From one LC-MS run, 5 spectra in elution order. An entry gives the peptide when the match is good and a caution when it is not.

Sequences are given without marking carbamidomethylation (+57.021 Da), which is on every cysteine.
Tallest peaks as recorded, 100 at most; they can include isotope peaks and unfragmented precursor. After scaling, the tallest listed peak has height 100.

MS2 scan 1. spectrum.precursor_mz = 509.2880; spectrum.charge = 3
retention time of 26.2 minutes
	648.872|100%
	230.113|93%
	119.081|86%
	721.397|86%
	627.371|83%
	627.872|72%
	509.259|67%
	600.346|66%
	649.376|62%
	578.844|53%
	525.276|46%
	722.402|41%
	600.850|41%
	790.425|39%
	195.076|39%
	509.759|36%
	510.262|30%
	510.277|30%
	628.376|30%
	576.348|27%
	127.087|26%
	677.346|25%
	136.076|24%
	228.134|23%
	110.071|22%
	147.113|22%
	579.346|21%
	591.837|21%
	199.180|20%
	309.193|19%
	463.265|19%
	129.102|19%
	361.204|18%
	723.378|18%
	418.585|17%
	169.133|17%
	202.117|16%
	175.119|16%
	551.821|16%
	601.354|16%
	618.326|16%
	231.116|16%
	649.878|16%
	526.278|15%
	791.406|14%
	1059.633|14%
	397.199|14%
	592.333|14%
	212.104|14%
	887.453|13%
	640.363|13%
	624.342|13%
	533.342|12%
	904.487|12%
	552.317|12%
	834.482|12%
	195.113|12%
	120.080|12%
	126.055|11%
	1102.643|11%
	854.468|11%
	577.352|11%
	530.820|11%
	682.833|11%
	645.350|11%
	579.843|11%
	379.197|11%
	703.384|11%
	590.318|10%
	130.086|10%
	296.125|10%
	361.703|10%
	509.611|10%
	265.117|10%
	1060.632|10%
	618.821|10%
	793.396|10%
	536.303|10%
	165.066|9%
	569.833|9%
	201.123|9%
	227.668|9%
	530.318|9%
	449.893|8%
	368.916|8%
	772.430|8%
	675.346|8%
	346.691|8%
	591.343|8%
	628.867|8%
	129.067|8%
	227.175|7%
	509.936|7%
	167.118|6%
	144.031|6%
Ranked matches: {"TQPPPK[+43.0058]LPVGPSHK": "strong"}
Chemical formula: C69H112N20O19
Precursor mass error: +0.6 ppm
Intensity explained: 44%
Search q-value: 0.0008
Protein match: NADH dehydrogenase [ubiquinone] 1 alpha subcomplex subunit 7 (NDUFA7, O95182)
Residues the ladder does not order: T1-Q2, P5-K6, G10-H13
Fragment annotation: 110.071 imm H, 129.102 y1-H2O, 130.086 y1-NH3, 147.113 y1, 167.118 internal PP-CO, 195.113 internal PP, 202.117 a2, 212.104 b2-H2O, 230.113 b2, 231.116 b2 13C, 346.691 b6(2+), 361.204 y7(2+), 361.703 y7(2+) 13C, 463.265 internal PPPK[+43.0058], 525.276 y5, 526.278 y5 13C, 551.821 y10(2+), 552.317 y10(2+) 13C, 576.348 internal PPPK[+43.0058]L, 577.352 internal PPPK[+43.0058]L 13C, 591.343 y11-H2O(2+), 591.837 y11-NH3(2+), 600.346 y11(2+), 600.850 y11(2+) 13C, 601.354 y11(2+) 13C2, 624.342 y6, 640.363 y12-NH3(2+), 648.872 y12(2+), 649.376 y12(2+) 13C, 649.878 y12(2+) 13C2, 675.346 b6-NH3, 703.384 y7-H2O, 721.397 y7, 722.402 y7 13C, 834.482 y8, 1102.643 y10

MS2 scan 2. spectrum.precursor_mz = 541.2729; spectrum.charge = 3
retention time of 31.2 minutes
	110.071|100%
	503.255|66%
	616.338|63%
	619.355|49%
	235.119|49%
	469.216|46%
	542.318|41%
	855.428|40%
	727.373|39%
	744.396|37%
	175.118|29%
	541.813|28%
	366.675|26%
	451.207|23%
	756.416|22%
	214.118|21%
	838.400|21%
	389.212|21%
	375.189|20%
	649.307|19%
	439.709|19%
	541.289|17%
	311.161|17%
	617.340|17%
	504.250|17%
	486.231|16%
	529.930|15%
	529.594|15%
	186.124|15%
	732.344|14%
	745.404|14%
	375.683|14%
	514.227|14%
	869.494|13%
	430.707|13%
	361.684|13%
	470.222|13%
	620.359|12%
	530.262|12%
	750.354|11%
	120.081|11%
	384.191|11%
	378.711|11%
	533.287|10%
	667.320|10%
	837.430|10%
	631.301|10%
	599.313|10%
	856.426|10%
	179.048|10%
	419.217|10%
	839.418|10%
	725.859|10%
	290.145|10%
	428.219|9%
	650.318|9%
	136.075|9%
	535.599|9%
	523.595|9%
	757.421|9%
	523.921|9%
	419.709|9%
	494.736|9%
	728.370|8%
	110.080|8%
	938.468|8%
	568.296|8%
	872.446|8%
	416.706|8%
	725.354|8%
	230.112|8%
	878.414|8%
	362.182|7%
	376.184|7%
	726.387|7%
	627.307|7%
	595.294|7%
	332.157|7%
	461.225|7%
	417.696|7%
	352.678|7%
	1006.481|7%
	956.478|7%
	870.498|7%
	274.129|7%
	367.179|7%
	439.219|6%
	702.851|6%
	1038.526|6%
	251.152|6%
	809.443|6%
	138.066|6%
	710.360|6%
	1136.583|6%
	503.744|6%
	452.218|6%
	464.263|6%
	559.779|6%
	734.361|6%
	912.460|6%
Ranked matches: {"HPSFPT[-18.0106]TQQLNVDR": "weak", "HPSFPTT[-18.0106]QQLNVDR": "weak"}
Protein match: Nidogen-2 (NID2, Q14112)
Fragment annotation (top candidate): 110.071 imm H, 120.081 imm F, 175.118 y1, 186.124 internal NV-CO, 214.118 internal NV, 230.112 internal TQ, 235.119 b2, 290.145 y2, 332.157 internal PSF, 366.675 b7-H2O(2+), 367.179 b7-H2O(2+) 13C, 375.683 b7(2+), 376.184 b7(2+) 13C, 389.212 y3, 428.219 y7-NH3(2+), 430.707 b8-H2O(2+), 439.709 b8(2+), 451.207 b4-H2O, 469.216 b4, 470.222 b4 13C, 486.231 y4-NH3, 494.736 b9-H2O(2+), 503.255 y4, 503.744 b9(2+), 535.599 precursor-NH3(3+), 568.296 y10-H2O(2+), 599.313 y5-NH3, 616.338 y5, 617.340 y5 13C, 631.301 b6-H2O, 649.307 b6, 726.387 y6-H2O, 727.373 y6-NH3, 728.370 y6-NH3 13C, 732.344 b7-H2O, 734.361 y13-NH3(2+), 744.396 y6, 745.404 y6 13C, 750.354 b7, 855.428 y7-NH3, 856.426 y7-NH3 13C, 872.446 y7, 878.414 b8, 956.478 y8-NH3, 1006.481 b9, 1038.526 y9-H2O

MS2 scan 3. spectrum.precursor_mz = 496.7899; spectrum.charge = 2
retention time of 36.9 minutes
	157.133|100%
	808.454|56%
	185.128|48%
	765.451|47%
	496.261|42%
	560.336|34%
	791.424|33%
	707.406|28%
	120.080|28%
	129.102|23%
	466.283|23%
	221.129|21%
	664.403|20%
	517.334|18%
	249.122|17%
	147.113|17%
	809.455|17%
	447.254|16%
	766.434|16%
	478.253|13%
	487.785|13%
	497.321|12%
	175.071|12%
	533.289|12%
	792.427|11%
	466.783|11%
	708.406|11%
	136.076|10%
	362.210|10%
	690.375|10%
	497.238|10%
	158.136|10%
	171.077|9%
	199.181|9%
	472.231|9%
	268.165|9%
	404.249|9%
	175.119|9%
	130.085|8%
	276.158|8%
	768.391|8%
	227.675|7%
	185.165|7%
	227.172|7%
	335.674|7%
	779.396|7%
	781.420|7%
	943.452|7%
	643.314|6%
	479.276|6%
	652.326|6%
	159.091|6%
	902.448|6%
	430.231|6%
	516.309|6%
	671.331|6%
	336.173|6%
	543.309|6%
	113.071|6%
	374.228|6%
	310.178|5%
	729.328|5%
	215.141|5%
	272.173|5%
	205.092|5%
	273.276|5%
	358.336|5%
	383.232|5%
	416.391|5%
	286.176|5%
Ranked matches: {"ALTFIK[+43.0058]EK": "strong"}
Chemical formula: C46H77N11O13
Precursor mass error: -5.0 ppm
Intensity explained: 55%
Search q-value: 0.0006
Protein match: Collagen alpha-1(XII) chain (COL12A1, Q99715)
Residues the ladder does not order: A1-L2
Fragment annotation: 120.080 imm F, 129.102 y1-H2O, 130.085 y1-NH3, 147.113 y1, 157.133 a2, 158.136 a2 13C, 185.128 b2, 221.129 internal TF-CO, 249.122 internal TF, 268.165 b3-H2O, 276.158 y2, 286.176 b3, 362.210 internal LTF, 430.231 y3-NH3, 447.254 y3, 487.785 precursor-H2O(2+), 543.309 y4-NH3, 560.336 y4, 690.375 y5-NH3, 707.406 y5, 708.406 y5 13C, 791.424 y6-NH3, 792.427 y6-NH3 13C, 808.454 y6, 809.455 y6 13C

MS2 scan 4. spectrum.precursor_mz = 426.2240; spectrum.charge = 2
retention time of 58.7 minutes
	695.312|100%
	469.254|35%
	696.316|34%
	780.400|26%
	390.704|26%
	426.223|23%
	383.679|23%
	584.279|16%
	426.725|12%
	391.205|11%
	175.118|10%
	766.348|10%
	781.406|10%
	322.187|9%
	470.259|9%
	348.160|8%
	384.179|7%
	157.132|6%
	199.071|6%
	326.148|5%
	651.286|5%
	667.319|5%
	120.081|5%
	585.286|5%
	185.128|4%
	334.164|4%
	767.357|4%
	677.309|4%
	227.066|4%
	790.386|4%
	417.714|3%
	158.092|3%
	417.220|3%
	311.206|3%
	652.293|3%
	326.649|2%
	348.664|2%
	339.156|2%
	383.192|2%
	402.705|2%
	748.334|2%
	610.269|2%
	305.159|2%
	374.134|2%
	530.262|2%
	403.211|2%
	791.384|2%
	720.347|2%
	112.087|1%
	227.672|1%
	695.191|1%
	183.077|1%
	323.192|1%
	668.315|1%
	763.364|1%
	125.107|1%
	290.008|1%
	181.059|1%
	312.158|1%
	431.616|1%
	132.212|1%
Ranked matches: {"ALT[-18.0106]DFFR": "strong"}
Chemical formula: C41H58N10O10
Precursor mass error: -0.3 ppm
Intensity explained: 49%
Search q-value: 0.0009
Protein match: Grancalcin (GCA, P28676)
Residues the ladder does not order: none
Fragment annotation: 112.087 imm R-NH3, 120.081 imm F, 157.132 a2, 158.092 y1-NH3, 175.118 y1, 181.059 internal T[-18.0106]D-H2O, 185.128 b2, 199.071 internal T[-18.0106]D, 305.159 y2-NH3, 322.187 y2, 323.192 y2 13C, 334.164 y5(2+), 383.192 b4, 390.704 y6(2+), 391.205 y6(2+) 13C, 417.220 precursor-H2O(2+), 417.714 precursor-NH3(2+), 426.223 precursor(2+), 426.725 precursor(2+) 13C, 469.254 y3, 470.259 y3 13C, 530.262 b5, 584.279 y4, 585.286 y4 13C, 667.319 y5, 780.400 y6, 781.406 y6 13C

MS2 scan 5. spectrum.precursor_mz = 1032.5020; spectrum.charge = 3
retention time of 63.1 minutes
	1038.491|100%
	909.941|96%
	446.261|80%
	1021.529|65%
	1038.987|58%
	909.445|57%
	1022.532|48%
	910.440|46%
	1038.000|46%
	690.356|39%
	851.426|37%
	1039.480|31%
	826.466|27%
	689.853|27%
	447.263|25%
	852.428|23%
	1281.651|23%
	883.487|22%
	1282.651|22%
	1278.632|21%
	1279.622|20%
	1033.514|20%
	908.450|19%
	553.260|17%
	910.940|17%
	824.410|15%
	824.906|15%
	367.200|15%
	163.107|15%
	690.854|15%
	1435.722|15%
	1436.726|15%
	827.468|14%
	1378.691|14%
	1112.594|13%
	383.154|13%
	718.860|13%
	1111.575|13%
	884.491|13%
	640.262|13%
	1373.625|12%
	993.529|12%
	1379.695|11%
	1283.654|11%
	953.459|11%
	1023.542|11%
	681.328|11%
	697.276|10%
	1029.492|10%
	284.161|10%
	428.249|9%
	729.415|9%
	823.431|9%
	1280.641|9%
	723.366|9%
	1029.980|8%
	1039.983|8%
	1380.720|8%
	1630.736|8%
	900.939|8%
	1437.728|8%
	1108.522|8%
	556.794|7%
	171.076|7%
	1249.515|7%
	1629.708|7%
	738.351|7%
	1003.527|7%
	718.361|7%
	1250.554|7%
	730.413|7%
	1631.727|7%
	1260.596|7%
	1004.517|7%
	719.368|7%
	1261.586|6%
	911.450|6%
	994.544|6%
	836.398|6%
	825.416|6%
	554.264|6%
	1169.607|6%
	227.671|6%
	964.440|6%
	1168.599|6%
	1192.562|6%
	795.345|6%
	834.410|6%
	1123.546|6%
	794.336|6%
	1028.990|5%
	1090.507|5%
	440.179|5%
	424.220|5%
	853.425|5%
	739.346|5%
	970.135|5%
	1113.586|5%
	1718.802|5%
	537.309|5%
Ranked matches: not identified

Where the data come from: The analysed material came from Homo sapiens. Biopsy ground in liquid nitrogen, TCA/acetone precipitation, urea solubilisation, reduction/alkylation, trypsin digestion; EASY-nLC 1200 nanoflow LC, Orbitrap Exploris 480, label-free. Sample conditions: material: colon biopsy tissue; clinical group: severe ulcerative colitis; treatment: none (no infliximab history). Protease for the digest: trypsin. Fragmentation was carried out by HCD, with Orbitrap Exploris 480 as the instrument.